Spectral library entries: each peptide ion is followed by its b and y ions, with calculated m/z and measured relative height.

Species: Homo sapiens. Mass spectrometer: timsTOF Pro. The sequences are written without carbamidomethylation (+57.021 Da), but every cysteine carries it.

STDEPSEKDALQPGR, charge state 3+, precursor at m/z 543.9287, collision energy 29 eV
304.114 37 b3
329.193 37 y3
433.157 56 b4
457.252 63 y4
550.788 39 y10(2+)
570.336 33 y5
599.315 51 y11(2+)
641.373 29 y6
663.836 60 y12(2+)
721.350 100 y13(2+)
728.334 43 b14(2+)
756.400 33 y7
771.873 33 y14(2+)
989.406 20 b9
1013.537 46 y9
1100.569 43 y10
1197.622 20 y11

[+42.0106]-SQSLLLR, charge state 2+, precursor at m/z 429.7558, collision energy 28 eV
288.203 54 y2
345.140 45 b3
401.287 100 y3
458.225 48 b4
514.371 66 y4
684.393 22 b6

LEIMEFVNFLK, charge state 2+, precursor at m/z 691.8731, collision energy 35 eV
243.134 76 b2
356.218 75 b3
487.258 74 b4
521.308 82 y4
620.377 61 y5
767.445 56 y6
896.488 7 y7
1027.528 68 y8
1140.612 100 y9

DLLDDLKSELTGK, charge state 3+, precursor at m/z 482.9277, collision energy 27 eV
305.182 51 y3
418.266 53 y4
457.229 61 b4
495.777 100 y9(2+)
547.309 43 y5
553.290 67 y10(2+)
609.832 75 y11(2+)
634.341 83 y6
762.436 65 y7
875.520 52 y8
990.547 43 y9
1105.573 65 y10

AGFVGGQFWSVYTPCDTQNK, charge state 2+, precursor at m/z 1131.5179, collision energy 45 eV
261.156 39 y2
276.134 26 b3
375.203 31 b4
389.214 51 y3
432.224 19 b5
489.246 27 b6
490.262 16 y4
605.289 12 y5
617.304 18 b7
764.373 59 b8
765.320 12 y6
862.372 100 y7
950.452 45 b9
963.420 70 y8
1037.484 23 b10
1126.483 36 y9
1136.552 18 b11
1225.552 36 y10
1299.616 24 b12
1312.584 20 y11
1400.663 21 b13
1498.663 19 y12
1645.732 13 y13

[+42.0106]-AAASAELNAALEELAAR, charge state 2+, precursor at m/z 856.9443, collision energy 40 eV
343.161 34 b4
543.241 59 b6
656.325 100 b7
801.446 24 y7
841.405 33 b9
912.442 26 b10
1057.564 75 y10
1170.648 51 y11